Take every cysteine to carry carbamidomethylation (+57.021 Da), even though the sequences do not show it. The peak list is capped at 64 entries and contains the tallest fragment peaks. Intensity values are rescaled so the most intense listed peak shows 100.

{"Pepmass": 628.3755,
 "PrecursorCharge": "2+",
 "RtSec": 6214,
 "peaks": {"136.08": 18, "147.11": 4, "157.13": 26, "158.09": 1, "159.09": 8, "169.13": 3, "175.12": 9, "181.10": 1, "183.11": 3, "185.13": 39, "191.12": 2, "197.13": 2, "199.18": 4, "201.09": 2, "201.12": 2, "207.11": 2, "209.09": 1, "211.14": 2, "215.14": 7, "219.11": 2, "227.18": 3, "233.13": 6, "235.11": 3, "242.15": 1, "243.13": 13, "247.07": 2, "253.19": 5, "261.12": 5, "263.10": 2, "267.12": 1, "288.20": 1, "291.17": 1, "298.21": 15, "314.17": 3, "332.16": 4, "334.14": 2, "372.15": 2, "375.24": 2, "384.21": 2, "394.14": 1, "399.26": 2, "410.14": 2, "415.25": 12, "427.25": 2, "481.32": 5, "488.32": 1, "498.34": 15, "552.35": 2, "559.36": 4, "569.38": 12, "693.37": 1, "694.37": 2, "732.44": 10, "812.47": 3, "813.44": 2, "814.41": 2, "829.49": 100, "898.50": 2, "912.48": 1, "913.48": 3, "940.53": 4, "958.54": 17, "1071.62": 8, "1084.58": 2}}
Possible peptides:
- ALLEPYAPLLR (0.99)
Modifications: none
Precursor mass error: +2.3 ppm
Matched intensity: 82%
Measured neutral mass: 1254.736 Da
Residues whose order the peaks leave open: A1-L2, P8-L9
Identified fragments: 136.08 [imm(Y)] | 157.13 [a2] | 158.09 [y1-NH3] | 175.12 [y1] | 185.13 [b2] | 199.18 [internal LL-CO] | 207.11 [internal YA-CO] | 211.14 [internal PL] | 215.14 [internal LE-CO] | 227.18 [internal LL] | 233.13 [internal PY-CO] | 235.11 [internal YA] | 243.13 [internal LE] | 261.12 [internal PY] | 288.20 [y2] | 298.21 [b3] | 332.16 [internal PYA] | 399.26 [a4] | 415.25 [y7 2+] | 427.25 [b4] | 481.32 [y4-NH3] | 498.34 [y4] | 552.35 [y5-NH3] | 569.38 [y5] | 732.44 [y6] | 812.47 [y7-NH3] | 829.49 [y7] | 940.53 [y8-H2O] | 958.54 [y8] | 1071.62 [y9]

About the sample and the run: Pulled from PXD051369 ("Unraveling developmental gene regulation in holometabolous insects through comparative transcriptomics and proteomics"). Organism of origin: Bombyx mori. Digest: trypsin. The instrument was Orbitrap Exploris 480, and the fragmentation method was HCD.